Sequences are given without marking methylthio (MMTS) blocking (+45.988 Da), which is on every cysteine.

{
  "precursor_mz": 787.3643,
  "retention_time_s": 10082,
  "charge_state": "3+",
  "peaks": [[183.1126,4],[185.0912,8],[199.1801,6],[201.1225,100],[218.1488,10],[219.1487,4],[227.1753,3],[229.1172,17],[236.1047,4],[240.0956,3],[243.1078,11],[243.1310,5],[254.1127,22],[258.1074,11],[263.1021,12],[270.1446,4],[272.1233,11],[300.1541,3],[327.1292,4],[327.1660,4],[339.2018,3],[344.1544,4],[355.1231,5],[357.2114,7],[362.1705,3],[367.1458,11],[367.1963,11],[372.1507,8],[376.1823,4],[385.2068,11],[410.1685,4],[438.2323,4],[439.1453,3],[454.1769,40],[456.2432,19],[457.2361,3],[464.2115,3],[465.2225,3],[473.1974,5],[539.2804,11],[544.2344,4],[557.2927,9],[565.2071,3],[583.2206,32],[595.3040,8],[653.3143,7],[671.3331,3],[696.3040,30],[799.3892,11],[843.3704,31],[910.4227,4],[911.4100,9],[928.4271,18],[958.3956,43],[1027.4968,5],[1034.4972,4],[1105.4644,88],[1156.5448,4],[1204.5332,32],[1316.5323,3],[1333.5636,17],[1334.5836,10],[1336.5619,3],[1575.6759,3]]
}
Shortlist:
#1 DLPSSIATNQEVFDFLESCAK: high
Modified residues: only the fixed ones; Theoretical neutral mass: 2359.0712 Da; Mass error: -0.1 ppm; Bonds covered: 12 of 20; Source protein: Homocitrate dehydratase, mitochondrial (ACO2, P39533); Organism: Saccharomyces cerevisiae; Precursor neutral mass: 2359.071 Da
Explained peaks: internal PS (185.09) | a2 (201.12) | y2 (218.15) | b2 (229.12) | internal QE-H2O (240.10) | internal NQ (243.11) | internal LE (243.13) | internal PSS-H2O (254.11) | internal QE (258.11) | internal FD (263.10) | internal PSS (272.12) | internal TNQ (344.15) | internal VFD (362.17) | y3 (367.15) | internal NQE (372.15) | internal EVF (376.18) | internal LPSS (385.21) | internal FDF (410.17) | y4 (454.18) | internal PSSIA (456.24) | internal TNQE (473.20) | y9-H2O^2 (544.23) | internal PSSIAT (557.29) | y5-H2O (565.21) | y5 (583.22) | b6-H2O (595.30) | y6 (696.30) | y7 (843.37) | y8 (958.40) | b10 (1027.50) | y9 (1105.46) | b11 (1156.54) | y10 (1204.53) | y11 (1333.56) | y13 (1575.68)

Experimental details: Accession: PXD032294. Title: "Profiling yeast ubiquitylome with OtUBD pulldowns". In terms of species, the sample is from Saccharomyces cerevisiae. Sample conditions: material: whole cell lysate, affinity pulldown eluate; medium: YPD; time: mid-exponential phase. The protein sample was treated with trypsin for digestion. The mass spectrometer was Q Exactive.